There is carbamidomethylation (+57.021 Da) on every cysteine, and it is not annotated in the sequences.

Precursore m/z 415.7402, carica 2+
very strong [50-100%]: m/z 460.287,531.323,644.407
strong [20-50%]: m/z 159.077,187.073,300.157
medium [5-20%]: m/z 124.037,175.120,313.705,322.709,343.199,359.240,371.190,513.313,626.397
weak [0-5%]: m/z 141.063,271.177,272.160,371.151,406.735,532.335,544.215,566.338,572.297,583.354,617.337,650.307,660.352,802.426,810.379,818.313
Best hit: GELATALR
Confidence: very high
PTMs: none
Formula: C35H63N11O12
Calculated mass: 829.4658 Da
Error: +0.1 ppm
Share of listed intensity explained: 92%
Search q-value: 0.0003
Protein match: Proteasome subunit beta (LOC101491729, A0A3Q7K852)
Location: 86-93
Taxon: Cicer arietinum
Peak annotations: 159.08 is a2; 175.12 is y1; 187.07 is b2; 271.18 is y2-NH3; 272.16 is a3; 300.16 is b3; 313.71 is y6-H2O²⁺; 322.71 is y6²⁺; 343.20 is a4; 359.24 is y3; 371.19 is b4; 406.74 is p-H2O²⁺; 460.29 is y4; 513.31 is y5-H2O; 531.32 is y5; 626.40 is y6-H2O; 644.41 is y6

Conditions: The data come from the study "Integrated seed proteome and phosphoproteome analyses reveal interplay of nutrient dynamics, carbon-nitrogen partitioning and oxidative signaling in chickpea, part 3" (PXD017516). The sample was prepared from Cicer arietinum. Sample conditions: material: seed; extract: TiO2 phosphopeptide enrichment. Peptides were generated by digestion with trypsin. MS used: TripleTOF 6600.